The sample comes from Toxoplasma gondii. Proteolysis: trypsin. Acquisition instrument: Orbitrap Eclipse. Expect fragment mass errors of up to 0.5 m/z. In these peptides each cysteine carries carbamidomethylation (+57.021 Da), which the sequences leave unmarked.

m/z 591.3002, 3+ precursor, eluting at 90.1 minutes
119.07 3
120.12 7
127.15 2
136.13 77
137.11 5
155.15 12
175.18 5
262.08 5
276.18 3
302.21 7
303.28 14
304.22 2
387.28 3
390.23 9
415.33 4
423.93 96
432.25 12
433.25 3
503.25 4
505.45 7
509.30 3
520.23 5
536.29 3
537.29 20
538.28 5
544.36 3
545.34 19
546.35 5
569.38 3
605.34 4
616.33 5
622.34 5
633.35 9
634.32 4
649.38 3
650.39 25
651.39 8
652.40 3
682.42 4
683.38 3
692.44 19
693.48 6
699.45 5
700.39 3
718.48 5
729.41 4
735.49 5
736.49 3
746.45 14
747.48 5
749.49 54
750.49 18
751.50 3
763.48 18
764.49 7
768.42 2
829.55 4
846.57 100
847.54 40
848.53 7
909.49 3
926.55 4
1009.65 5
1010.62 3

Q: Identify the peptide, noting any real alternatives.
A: NM[Oxidation]QFLLYPGFLEQR
Confidence: 0.99
Next best: none

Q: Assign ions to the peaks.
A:
y1: 175.18
y2: 303.28
y3: 432.25
y4: 545.34
y5: 692.44
y6: 749.49
y7: 846.57
y7++: 423.93
y8: 1009.65
y8++: 505.45
b2: 262.08
b3: 390.23
b4: 537.29
b5: 650.39
b6: 763.48
b7: 926.55
b4-NH3: 520.23
b5-NH3: 633.35
b6-NH3: 746.45
b7-NH3: 909.49
imm F: 120.12
imm Y: 136.13
y3 13C: 433.25
b4 13C: 538.28
y4 13C: 546.35
b5-NH3 13C: 634.32
b5 13C: 651.39
y5 13C: 693.48
b6-NH3 13C: 747.48
y6 13C: 750.49
b6 13C: 764.49
y7 13C: 847.54
y8 13C: 1010.62

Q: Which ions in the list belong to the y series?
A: y1, y2, y3, y4, y5, y6, y7 and y8.

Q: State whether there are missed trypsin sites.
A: No missed sites.

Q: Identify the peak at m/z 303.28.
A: The peak at m/z 303.28 is y2: the last 2 residues (QR), charge 1+.